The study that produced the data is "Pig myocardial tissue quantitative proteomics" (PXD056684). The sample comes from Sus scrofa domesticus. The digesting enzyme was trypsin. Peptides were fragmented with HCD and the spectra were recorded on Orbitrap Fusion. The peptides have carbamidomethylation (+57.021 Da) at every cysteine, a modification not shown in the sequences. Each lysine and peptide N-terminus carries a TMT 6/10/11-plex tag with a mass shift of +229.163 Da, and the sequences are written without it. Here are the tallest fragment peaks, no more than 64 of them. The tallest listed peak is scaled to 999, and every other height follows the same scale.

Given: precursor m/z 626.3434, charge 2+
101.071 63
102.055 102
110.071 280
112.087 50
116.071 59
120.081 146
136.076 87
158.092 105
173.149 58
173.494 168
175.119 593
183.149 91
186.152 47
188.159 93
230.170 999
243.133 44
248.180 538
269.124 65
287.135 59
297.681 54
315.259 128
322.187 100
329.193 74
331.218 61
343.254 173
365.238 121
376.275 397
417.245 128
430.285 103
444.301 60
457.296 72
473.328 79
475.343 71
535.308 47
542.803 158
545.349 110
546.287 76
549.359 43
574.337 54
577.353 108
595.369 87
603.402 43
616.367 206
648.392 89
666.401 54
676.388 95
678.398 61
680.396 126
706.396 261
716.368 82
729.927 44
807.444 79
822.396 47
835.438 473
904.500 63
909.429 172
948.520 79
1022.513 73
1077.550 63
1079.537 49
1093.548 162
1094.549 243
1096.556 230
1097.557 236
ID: LSFEEIER
Assignment confidence: 0.99
Elemental formula: C53[13C]4H91N12[15N]O18
Mass error: +1.0 ppm
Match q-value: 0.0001
Precursor neutral mass: 1250.672 Da
Order not fixed by the main ion series: none
Labelled peaks:
* 102.055 = immonium E
* 112.087 = immonium R-NH3
* 120.081 = immonium F
* 158.092 = y1-NH3
* 175.119 = y1
* 230.170 = intact tag
* 287.135 = y2-NH3
* 315.259 = a1
* 343.254 = b1
* 417.245 = y3
* 430.285 = b2
* 546.287 = y4
* 549.359 = a3
* 577.353 = b3
* 678.398 = a4
* 706.396 = b4
* 807.444 = a5
* 822.396 = y6
* 835.438 = b5
* 909.429 = y7
* 948.520 = b6